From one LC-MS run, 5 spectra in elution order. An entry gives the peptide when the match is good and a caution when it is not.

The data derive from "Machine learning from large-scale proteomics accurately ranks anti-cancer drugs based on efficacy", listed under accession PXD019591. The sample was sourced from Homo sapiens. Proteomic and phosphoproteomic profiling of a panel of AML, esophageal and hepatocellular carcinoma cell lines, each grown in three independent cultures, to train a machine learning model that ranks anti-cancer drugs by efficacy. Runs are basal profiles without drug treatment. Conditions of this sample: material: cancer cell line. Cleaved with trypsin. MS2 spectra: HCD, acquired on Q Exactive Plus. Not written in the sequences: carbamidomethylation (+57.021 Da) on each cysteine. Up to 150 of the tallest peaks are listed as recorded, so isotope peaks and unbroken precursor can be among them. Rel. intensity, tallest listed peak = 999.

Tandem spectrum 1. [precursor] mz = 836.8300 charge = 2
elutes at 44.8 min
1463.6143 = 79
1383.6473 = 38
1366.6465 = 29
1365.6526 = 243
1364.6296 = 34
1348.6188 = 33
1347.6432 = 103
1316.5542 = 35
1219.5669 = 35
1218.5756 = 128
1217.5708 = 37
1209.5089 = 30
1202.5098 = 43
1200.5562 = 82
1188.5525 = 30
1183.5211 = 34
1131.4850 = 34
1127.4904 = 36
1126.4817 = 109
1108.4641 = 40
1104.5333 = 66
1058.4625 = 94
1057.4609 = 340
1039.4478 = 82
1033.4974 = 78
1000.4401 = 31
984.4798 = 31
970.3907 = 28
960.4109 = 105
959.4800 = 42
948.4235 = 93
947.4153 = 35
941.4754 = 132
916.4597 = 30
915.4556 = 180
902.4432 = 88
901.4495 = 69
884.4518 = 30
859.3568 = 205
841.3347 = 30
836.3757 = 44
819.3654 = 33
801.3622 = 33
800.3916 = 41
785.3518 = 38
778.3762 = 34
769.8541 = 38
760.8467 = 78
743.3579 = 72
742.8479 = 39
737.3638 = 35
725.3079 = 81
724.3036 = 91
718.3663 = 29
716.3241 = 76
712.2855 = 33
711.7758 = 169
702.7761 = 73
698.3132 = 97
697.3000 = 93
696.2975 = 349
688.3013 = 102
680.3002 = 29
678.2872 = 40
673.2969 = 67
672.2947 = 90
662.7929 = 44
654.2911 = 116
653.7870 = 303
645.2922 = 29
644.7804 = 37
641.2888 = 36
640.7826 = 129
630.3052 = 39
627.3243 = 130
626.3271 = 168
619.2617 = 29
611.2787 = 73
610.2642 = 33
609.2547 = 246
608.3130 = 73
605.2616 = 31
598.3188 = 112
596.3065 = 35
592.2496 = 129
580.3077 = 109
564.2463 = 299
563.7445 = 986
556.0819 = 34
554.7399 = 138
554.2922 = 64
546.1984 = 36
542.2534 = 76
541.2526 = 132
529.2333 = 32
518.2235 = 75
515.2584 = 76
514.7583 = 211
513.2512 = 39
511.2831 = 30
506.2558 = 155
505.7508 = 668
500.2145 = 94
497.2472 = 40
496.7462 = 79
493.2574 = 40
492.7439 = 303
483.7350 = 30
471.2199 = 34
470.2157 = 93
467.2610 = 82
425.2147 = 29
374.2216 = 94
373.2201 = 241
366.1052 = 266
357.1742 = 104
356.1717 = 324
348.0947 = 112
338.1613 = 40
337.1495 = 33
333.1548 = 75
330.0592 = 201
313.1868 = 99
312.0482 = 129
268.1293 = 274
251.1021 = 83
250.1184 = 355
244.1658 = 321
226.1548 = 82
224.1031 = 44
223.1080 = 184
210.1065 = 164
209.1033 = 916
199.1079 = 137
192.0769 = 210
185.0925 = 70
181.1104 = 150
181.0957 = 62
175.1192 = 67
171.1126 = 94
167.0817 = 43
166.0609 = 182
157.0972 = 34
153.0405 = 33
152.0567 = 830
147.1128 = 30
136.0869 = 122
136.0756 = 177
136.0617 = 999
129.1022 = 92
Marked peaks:
147.1128: y1
244.1658: y2
609.2547: y5
696.2975: y6
859.3568: y7
960.4109: y8
1057.4609: y9
529.2333: y9++
711.7758: y12++
251.1021: b2
129.1022: y1-H2O
226.1548: y2-H2O
313.1868: y3-H3PO4
511.2831: y5-H3PO4
598.3188: y6-H3PO4
678.2872: y6-H2O
841.3347: y7-H2O
959.4800: y9-H3PO4
1039.4478: y9-H2O
1126.4817: y10-H3PO4
563.7445: y10-H3PO4++
662.7929: y12-H3PO4++
702.7761: y12-H2O++
518.2235: b5-H3PO4
716.3241: b7-H3PO4
223.1080: a2
348.0947: int PTS[Phospho]-H2O
366.1052: int PTS[Phospho]
136.0756: Imm-Y
564.2463: y10-H3PO4++ M+1
697.3000: y6 M+1
1058.4625: y9 M+1
1127.4904: y10-H3PO4 M+1
Call: YSPTS[Phospho]PTYSPTS[Phospho]PK (0.95)
Modified residues: phosphorylation on S5 and phosphorylation on S12
Explained intensity: 28%
Organism: Homo sapiens
Precursor neutral mass: 1671.645 Da

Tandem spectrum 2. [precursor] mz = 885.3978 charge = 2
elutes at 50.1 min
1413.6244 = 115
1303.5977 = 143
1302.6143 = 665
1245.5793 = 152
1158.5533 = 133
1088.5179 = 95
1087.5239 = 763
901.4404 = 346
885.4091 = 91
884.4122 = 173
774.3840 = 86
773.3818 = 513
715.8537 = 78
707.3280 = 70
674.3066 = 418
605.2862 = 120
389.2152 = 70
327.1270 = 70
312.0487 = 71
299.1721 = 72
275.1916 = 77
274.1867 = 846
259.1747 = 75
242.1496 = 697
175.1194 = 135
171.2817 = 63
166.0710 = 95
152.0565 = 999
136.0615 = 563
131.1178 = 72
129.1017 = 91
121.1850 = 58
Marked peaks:
175.1194: y1
274.1867: y2
389.2152: y3
605.2862: y5
242.1496: b3
674.3066: y6-H3PO4
773.3818: y7-H3PO4
901.4404: y8-H3PO4
1087.5239: y9-H3PO4
1158.5533: y10-H3PO4
1245.5793: y11-H3PO4
1302.6143: y12-H3PO4
299.1721: int LQG
275.1916: y2 M+1
774.3840: y7-H3PO4 M+1
1088.5179: y9-H3PO4 M+1
Call: GALQGSAWQVS[Phospho]SEDVR (0.85) / GALQGSAWQVSS[Phospho]EDVR (0.15)
Same sequence; the site is what is uncertain.
Modified residues: phosphorylation on S11
Explained intensity: 65%
Organism: Homo sapiens
Precursor neutral mass: 1768.781 Da

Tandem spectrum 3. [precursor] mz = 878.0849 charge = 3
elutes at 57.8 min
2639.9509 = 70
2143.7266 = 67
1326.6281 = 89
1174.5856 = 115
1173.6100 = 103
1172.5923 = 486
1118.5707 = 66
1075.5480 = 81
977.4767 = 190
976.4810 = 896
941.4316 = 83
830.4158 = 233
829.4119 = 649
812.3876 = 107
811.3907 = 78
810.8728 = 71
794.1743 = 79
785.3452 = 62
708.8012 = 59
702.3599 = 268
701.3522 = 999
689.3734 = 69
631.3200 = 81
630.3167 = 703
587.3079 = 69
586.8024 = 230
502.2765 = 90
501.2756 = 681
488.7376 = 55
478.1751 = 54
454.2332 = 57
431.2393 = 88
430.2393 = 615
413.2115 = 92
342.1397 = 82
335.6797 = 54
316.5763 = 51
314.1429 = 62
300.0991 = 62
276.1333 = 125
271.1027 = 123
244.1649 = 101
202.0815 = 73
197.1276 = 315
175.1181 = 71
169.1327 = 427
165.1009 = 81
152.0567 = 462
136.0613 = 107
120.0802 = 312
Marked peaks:
175.1181: y1
430.2393: y4
501.2756: y5
630.3167: y6
701.3522: y7
829.4119: y8
976.4810: y9
1075.5480: y10
1172.5923: y11
586.8024: y11++
202.0815: b2
413.2115: y4-NH3
812.3876: y8-NH3
271.1027: b3-H3PO4
342.1397: b4-H3PO4
1174.5856: b12-H3PO4
169.1327: int PV-CO
197.1276: int PV
276.1333: int FQ
120.0802: Imm-F
431.2393: y4 M+1
502.2765: y5 M+1
587.3079: y11++ M+1
631.3200: y6 M+1
702.3599: y7 M+1
830.4158: y8 M+1
977.4767: y9 M+1
Call: SNS[Phospho]APLIHGLSDTSPVFQAEAPSAR (0.55) / SNSAPLIHGLS[Phospho]DTSPVFQAEAPSAR (0.15) / SNSAPLIHGLSDTS[Phospho]PVFQAEAPSAR (0.15) / S[Phospho]NSAPLIHGLSDTSPVFQAEAPSAR (0.05)
Same sequence; the site is what is uncertain.
Organism: Homo sapiens
Precursor neutral mass: 2631.233 Da

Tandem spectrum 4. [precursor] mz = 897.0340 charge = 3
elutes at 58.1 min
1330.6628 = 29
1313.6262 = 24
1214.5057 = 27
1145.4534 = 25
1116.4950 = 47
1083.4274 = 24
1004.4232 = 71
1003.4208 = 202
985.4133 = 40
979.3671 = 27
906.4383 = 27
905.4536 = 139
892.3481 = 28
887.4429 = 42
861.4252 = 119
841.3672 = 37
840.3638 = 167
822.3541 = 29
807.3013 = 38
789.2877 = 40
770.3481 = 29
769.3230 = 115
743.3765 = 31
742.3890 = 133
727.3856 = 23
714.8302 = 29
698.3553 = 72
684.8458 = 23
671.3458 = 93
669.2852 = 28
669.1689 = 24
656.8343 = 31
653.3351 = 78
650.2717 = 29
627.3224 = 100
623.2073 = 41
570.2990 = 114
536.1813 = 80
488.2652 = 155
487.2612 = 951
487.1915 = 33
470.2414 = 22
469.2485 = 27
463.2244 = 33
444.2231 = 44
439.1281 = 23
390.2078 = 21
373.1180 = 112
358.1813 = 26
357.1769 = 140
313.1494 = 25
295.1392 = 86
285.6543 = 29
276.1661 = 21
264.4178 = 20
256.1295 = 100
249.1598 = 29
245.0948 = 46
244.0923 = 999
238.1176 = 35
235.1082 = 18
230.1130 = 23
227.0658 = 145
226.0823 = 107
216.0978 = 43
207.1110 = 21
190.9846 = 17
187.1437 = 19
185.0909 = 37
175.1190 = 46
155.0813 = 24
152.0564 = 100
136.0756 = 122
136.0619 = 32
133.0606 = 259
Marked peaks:
175.1190: y1
276.1661: y2
390.2078: y4
487.2612: y5
769.3230: y7
840.3638: y8
1003.4208: y9
1116.4950: y10
714.8302: y14++
244.0923: b2
357.1769: b3
892.3481: b7
979.3671: b8
469.2485: y5-H2O
470.2414: y5-NH3
570.2990: y6-H3PO4
650.2717: y6-H2O
285.6543: y6-H3PO4++
671.3458: y7-H3PO4
742.3890: y8-H3PO4
822.3541: y8-H2O
905.4536: y9-H3PO4
985.4133: y9-H2O
1330.6628: y14-H3PO4
1214.5057: y22-H2O++
226.0823: b2-H2O
227.0658: b2-NH3
216.0978: a2
155.0813: int PG
207.1110: int YA-CO
235.1082: int YA
313.1494: int PGGT
373.1180: int PDC
439.1281: int DCY
536.1813: int PDCY
623.2073: int PDCYS
136.0756: Imm-Y
245.0948: b2 M+1
358.1813: b3 M+1
488.2652: y5 M+1
841.3672: y8 M+1
1004.4232: y9 M+1
Call: DQLPDCYSTT[Phospho]PGGTLYATT[Phospho]PGGTR (0.65) / DQLPDCYST[Phospho]TPGGTLYATT[Phospho]PGGTR (0.20) / DQLPDCYS[Phospho]TTPGGTLYATT[Phospho]PGGTR (0.10)
Same sequence; the site is what is uncertain.
Organism: Homo sapiens
Precursor neutral mass: 2688.080 Da

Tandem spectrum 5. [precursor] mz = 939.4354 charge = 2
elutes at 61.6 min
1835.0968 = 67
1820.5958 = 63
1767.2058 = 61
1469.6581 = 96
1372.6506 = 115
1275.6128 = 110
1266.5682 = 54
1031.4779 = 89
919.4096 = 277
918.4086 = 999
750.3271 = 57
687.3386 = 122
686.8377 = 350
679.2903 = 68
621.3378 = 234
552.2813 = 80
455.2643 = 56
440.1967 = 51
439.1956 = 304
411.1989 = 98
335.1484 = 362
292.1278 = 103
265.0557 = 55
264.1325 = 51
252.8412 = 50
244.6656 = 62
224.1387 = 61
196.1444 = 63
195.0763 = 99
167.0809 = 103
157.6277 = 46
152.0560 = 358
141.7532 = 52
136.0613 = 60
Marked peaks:
335.1484: y2
679.2903: y6
750.3271: y7
918.4086: y9
1031.4779: y10
1275.6128: y12
1372.6506: y13
686.8377: y13++
224.1387: b2-H2O
265.0557: int PS[Phospho]
455.2643: int PPFL
687.3386: y13++ M+1
919.4096: y9 M+1
Call: QLPS[Phospho]PPFLPAAGTADCR (0.90)
Modified residues: phosphorylation on S4
Explained intensity: 56%
Organism: Homo sapiens
Precursor neutral mass: 1876.856 Da